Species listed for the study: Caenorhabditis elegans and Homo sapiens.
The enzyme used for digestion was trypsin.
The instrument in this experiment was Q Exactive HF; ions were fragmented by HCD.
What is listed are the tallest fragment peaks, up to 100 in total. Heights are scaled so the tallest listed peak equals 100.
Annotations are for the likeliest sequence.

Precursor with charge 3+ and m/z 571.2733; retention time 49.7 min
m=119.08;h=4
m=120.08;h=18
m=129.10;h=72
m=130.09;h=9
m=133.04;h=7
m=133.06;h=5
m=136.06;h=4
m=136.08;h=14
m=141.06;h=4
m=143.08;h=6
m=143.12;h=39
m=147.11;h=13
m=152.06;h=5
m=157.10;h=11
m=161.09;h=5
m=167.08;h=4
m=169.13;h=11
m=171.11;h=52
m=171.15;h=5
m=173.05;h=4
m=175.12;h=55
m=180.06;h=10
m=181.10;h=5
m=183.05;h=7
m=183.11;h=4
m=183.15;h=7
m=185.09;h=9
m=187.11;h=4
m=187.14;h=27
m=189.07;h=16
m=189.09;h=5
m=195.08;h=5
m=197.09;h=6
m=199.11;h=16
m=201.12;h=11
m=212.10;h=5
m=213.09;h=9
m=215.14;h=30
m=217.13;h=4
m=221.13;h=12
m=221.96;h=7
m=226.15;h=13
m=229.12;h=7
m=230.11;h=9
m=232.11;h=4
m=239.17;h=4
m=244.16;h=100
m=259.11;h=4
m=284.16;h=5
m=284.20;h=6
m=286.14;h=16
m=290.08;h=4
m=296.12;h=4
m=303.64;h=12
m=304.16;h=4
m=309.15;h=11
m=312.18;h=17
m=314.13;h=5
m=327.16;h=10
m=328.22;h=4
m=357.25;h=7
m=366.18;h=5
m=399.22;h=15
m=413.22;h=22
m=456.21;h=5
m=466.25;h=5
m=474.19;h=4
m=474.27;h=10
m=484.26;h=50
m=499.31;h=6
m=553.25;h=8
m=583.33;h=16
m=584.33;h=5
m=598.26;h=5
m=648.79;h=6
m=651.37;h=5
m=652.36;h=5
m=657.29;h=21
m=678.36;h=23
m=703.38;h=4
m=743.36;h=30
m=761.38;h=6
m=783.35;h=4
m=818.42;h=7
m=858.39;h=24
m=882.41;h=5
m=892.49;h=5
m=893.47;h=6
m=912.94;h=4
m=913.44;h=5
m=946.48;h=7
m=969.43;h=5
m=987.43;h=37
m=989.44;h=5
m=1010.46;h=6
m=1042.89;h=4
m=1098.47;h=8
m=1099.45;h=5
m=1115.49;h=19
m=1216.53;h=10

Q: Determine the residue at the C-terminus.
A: It is arginine (R).

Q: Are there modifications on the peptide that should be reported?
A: Yes, the peptide has carbamidomethylation on C10.

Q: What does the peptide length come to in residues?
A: A total of 15 residues.

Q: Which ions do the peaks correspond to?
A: {"175.12": "y1", "312.18": "y2", "413.22": "y3", "484.26": "y4", "583.33": "y5", "743.36": "y6", "858.39": "y7", "987.43": "y8", "1115.49": "y9", "1216.53": "y10", "657.29": "y11^2", "171.11": "b2", "284.20": "b3", "399.22": "b4", "466.25": "y4-18", "969.43": "y8-18", "1098.47": "y9-17", "143.12": "a2", "286.14": "GLD internal", "296.12": "DPT-18 internal", "309.15": "PTQ-18 internal", "314.13": "DPT internal", "327.16": "PTQ internal", "456.21": "PTQE internal", "133.04": "imm(C(cam))"}

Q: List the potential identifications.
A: {"LGLDPTQEDC(cam)VATHR": "99%"}
Likely interfering peptide: MGAGM(ox)GFGLER, 2+, precursor 571.26. Ions: b2 189.07, y2 304.16, y4 474.27, y6 678.36, y8 882.41, y10 1010.46